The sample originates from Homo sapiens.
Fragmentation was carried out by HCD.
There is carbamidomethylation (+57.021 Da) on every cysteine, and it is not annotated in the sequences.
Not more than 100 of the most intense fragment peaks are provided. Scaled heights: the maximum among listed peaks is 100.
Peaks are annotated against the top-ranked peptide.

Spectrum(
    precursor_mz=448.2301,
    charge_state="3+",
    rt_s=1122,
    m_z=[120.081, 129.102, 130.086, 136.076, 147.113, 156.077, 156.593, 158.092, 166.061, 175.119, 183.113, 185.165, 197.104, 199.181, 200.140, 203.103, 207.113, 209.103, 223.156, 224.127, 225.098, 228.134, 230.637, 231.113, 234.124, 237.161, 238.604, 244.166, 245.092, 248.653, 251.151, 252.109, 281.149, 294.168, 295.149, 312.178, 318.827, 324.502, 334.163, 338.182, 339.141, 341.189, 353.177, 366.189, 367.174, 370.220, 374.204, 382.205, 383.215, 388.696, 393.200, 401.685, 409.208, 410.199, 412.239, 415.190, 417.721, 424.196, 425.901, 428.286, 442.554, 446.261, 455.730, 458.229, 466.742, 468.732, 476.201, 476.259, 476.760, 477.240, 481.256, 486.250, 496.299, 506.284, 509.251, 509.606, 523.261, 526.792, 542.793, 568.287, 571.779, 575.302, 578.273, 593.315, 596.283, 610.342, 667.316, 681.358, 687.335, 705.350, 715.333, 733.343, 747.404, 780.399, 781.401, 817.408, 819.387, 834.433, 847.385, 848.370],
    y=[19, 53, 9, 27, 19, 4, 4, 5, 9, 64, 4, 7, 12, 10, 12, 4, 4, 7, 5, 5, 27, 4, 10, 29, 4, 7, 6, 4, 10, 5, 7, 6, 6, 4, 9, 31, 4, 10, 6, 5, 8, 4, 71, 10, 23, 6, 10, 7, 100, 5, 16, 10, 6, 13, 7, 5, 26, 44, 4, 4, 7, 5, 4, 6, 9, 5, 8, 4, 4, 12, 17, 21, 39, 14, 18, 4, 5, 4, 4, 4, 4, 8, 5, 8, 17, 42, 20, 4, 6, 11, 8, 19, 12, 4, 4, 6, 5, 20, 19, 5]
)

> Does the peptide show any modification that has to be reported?
Yes, the peptide is modified: cyclisation to pyroglutamate on the N-terminus.

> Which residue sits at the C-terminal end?
R, arginine.

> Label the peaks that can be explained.
175.119 y1; 312.178 y2; 156.593 y2^2; 383.215 y3; 496.299 y4; 248.653 y4^2; 610.342 y5; 747.404 y6; 374.204 y6^2; 834.433 y7; 417.721 y7^2; 486.250 y8^2; 324.502 y8^3; 542.793 y9^2; 509.251 b4; 596.283 b5; 733.343 b6; 367.174 b6^2; 847.385 b7; 424.196 b7^2; 158.092 y1-NH3; 294.168 y2-H2O; 295.149 y2-NH3; 366.189 y3-NH3; 593.315 y5-NH3; 817.408 y7-NH3; 409.208 y7-NH3^2; 477.240 y8-H2O^2; 578.273 b5-H2O; 715.333 b6-H2O; 415.190 b7-H2O^2; 231.113 a2; 481.256 a4; 568.287 a5; 705.350 a6; 819.387 a7; 442.554 p-NH3^3; 197.104 int(HS-CO); 200.140 int(NI-CO); 209.103 int(AH); 223.156 int(LH-CO); 225.098 int(HS); 228.134 int(NI); 251.151 int(LH); 252.109 int(HN); 338.182 int(LHS); 339.141 int(SHN); 476.201 int(HSHN); 120.081 immonium F

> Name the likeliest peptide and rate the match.
(pyro)-QFLHSHNIAHR, probability 99%